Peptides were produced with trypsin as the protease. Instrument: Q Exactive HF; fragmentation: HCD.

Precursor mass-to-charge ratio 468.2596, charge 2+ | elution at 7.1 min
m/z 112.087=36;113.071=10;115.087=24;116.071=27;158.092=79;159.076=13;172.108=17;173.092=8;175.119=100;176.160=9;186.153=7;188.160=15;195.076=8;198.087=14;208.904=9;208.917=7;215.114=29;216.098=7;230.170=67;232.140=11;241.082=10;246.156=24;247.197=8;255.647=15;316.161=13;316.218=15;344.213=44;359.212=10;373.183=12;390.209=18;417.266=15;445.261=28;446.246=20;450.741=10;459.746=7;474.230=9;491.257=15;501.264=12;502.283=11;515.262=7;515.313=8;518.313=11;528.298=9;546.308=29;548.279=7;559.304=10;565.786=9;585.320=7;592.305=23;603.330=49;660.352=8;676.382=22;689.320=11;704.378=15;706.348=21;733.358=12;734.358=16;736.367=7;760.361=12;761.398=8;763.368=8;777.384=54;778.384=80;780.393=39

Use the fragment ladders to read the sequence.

Precursor m/z 468.2596, charge 2+, neutral mass 934.505 Da.

With water plus a proton (19.018) as the starting point, the y ladder from the C-terminus reads:
y1 175.119: +156.101 = R
y2 232.140: +57.021 = G
y4 390.209: +158.069 = maybe A + S, or G + T; order not shown
y5 491.257: +101.048 = T
y6 592.305: +101.048 = T
Delta (MH+ - last y): 343.21 = N with the terminal +229.16

b fragments, read from the N-terminus, starting with one proton (1.007):
b1 344.213: +343.206 = N with the terminal +229.16
b2 445.261: +101.048 = T
b3 546.308: +101.047 = T
b4 603.330: +57.022 = G
b5 704.378: +101.048 = T
b6 761.398: +57.020 = G
Last b -> MH+ - H2O (whole peptide): 156.10 = R

The spectrum is assigned to [TMT6plex]-NTTGTGR, calculated mass 934.503 Da.

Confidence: secure
Annotated peaks: 175.12 (y1 +R), 232.14 (y2 +G), 390.21 (y4 +GT), 491.26 (y5 +T), 592.31 (y6 +T), 344.21 (b1 +[TMT6plex]-N), 445.26 (b2 +T), 546.31 (b3 +T), 603.33 (b4 +G), 704.38 (b5 +T), 761.40 (b6 +G), 158.09 (y1-17), 215.11 (y2-17), 316.16 (y3-17), 373.18 (y4-17), 474.23 (y5-17), 528.30 (b3-18), 585.32 (b4-18), 316.22 (a1), 417.27 (a2), 518.31 (a3), 676.38 (a5), 459.75 (parent-17^2), 159.08 (int(TG)), 198.09 (int(GTG-18)), 216.10 (int(GTG)), 112.09 (Imm-R-17), 230.17 (intact tag)